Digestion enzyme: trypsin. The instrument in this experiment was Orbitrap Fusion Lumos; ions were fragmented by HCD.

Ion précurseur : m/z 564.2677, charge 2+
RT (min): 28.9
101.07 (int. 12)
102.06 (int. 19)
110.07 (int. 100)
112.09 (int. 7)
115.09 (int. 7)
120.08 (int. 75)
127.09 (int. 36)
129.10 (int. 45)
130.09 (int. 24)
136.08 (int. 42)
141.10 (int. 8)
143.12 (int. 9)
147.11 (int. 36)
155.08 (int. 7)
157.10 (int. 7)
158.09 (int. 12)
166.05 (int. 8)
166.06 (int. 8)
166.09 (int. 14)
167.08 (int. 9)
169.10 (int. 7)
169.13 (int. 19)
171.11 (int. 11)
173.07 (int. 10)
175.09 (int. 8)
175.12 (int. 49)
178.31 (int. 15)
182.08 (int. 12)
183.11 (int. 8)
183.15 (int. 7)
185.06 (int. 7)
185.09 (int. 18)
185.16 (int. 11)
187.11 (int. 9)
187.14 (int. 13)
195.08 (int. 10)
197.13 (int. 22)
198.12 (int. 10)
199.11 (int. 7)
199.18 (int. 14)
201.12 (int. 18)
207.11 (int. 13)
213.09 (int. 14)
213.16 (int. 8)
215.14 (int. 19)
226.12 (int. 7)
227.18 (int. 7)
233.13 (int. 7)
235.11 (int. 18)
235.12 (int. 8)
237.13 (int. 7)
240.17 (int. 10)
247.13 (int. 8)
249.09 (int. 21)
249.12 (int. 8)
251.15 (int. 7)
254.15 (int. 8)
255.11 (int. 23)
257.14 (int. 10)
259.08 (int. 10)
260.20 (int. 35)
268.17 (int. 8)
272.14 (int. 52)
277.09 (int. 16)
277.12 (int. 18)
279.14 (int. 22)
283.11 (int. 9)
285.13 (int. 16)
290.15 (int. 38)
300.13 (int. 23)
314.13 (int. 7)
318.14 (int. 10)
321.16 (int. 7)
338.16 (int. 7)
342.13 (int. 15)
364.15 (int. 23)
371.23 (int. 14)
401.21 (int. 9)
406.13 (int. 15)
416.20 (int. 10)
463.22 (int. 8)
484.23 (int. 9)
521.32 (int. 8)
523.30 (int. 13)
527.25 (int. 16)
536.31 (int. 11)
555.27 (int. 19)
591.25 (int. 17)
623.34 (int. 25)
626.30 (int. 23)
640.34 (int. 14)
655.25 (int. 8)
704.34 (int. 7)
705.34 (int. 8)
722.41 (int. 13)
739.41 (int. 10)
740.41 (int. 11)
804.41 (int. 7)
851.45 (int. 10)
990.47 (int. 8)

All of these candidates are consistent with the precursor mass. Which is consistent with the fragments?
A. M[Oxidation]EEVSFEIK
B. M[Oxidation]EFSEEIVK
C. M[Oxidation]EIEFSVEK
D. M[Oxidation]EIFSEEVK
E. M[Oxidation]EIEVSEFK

A, sequence M[Oxidation]EEVSFEIK.

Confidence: high, 99%
Matched peaks: y1 +K = 147.11, y2 +I = 260.20, y4 +FE = 536.31, y5 +S = 623.34, y6 +V = 722.41, y7 +E = 851.45, b2 +M[Oxidation]E = 277.09, b3 +E = 406.13, y1-18 = 129.10, y1-17 = 130.09, y3-18 = 371.23, b2-64 = 213.09, b2-18 = 259.08, b3-64 = 342.13, a2 = 249.09, precursor-18(2+) = 555.27, int(SFE) = 364.15, int(EVSF) = 463.22, Imm-E = 102.06, Imm-F = 120.08